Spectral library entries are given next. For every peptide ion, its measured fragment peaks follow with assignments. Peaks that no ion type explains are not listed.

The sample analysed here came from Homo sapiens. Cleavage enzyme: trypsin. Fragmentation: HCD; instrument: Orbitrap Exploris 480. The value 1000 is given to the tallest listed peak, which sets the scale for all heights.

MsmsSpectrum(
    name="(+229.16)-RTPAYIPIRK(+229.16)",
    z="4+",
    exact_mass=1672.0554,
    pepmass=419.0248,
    mz_array=np.array([136.077, 193.641, 230.173, 328.212, 363.251, 371.764, 376.279, 409.743, 414.522, 466.286, 470.297, 509.839, 515.356, 545.358, 593.884, 638.386, 725.496, 801.456, 818.480]),
    intensity_array=np.array([352, 193, 1000, 98, 129, 264, 316, 377, 151, 522, 239, 392, 176, 243, 308, 139, 161, 99, 115]),
    ion=["immonium Y", "b(1)²⁺", "intact tag", "b(4)²⁺", "y(4)-NH3²⁺", "y(4)²⁺", "y(1)", "b(5)²⁺", "precursor-H2O⁴⁺", "b(6)²⁺", "b(2)-NH3", "y(6)²⁺", "y(2)-NH3", "y(7)²⁺", "y(8)²⁺", "b(4)-NH3", "y(4)-NH3", "b(5)-NH3", "b(5)"]
)
ID confidence: 0.99

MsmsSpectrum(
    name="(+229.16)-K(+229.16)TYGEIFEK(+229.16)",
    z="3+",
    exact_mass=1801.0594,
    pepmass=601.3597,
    mz_array=np.array([120.081, 136.075, 230.170, 294.217, 344.740, 376.275, 426.271, 454.784, 519.305, 575.847, 587.428, 595.357, 649.380, 652.386, 713.900, 765.470, 951.536, 1009.602, 1037.602, 1114.598, 1150.683, 1215.645]),
    intensity_array=np.array([190, 105, 895, 99, 134, 349, 117, 144, 1000, 295, 80, 102, 143, 444, 118, 185, 127, 59, 248, 60, 61, 81]),
    ion=["immonium F", "immonium Y", "intact tag", "b(1)²⁺", "b(2)²⁺", "y(1)", "b(3)²⁺", "b(4)²⁺", "b(5)²⁺", "b(6)²⁺", "b(1)", "precursor-H2O³⁺", "b(7)²⁺", "y(3)", "b(8)²⁺", "y(4)", "y(6)", "a(5)", "b(5)", "y(7)", "b(6)", "y(8)"]
)
ID confidence: 0.99

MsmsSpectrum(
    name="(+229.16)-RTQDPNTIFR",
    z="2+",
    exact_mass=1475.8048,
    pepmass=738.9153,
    mz_array=np.array([120.082, 175.121, 230.172, 305.164, 313.153, 322.191, 386.275, 512.778, 521.783, 578.325, 651.861, 713.385, 730.408, 747.422, 1091.559]),
    intensity_array=np.array([26, 178, 160, 44, 42, 23, 56, 25, 70, 30, 25, 235, 1000, 915, 61]),
    ion=["immonium F", "y(1)", "intact tag", "y(2)-NH3", "int. PNT", "y(2)", "b(1)", "b(7)-H2O²⁺", "b(7)²⁺", "b(8)²⁺", "b(9)²⁺", "b(4)-NH3", "b(4)", "y(6)", "y(9)"]
)
ID confidence: 0.95

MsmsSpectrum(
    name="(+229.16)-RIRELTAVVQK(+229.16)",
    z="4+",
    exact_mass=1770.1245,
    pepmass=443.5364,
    mz_array=np.array([230.170, 244.156, 328.231, 357.226, 376.275, 487.306, 490.813, 491.306, 499.818, 504.333, 526.331, 526.819, 535.336, 584.870, 603.401]),
    intensity_array=np.array([728, 79, 80, 100, 695, 390, 263, 101, 238, 615, 100, 168, 1000, 464, 135]),
    ion=["intact tag", "y(2)-NH3²⁺", "b(3)²⁺", "b(7)³⁺", "y(1)", "y(2)-NH3", "b(6)-H2O²⁺", "b(6)-NH3²⁺", "b(6)²⁺", "y(2)", "b(7)-H2O²⁺", "b(7)-NH3²⁺", "b(7)²⁺", "b(8)²⁺", "y(3)"]
)
ID confidence: 0.99

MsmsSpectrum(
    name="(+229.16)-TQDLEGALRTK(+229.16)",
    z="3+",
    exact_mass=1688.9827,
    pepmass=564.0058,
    mz_array=np.array([230.172, 331.221, 376.279, 437.792, 477.328, 558.003, 558.856, 574.309, 607.346, 616.405, 680.400, 687.394, 729.489, 816.438, 857.548, 873.460, 944.499]),
    intensity_array=np.array([1000, 86, 321, 506, 307, 178, 629, 642, 89, 216, 167, 171, 124, 192, 97, 184, 173]),
    ion=["intact tag", "b(1)", "y(1)", "y(6)²⁺", "y(2)", "precursor-H2O³⁺", "y(8)²⁺", "b(3)", "b(9)²⁺", "y(3)-NH3", "y(10)²⁺", "b(4)", "y(4)-NH3", "b(5)", "y(6)-NH3", "b(6)", "b(7)"]
)
ID confidence: 0.99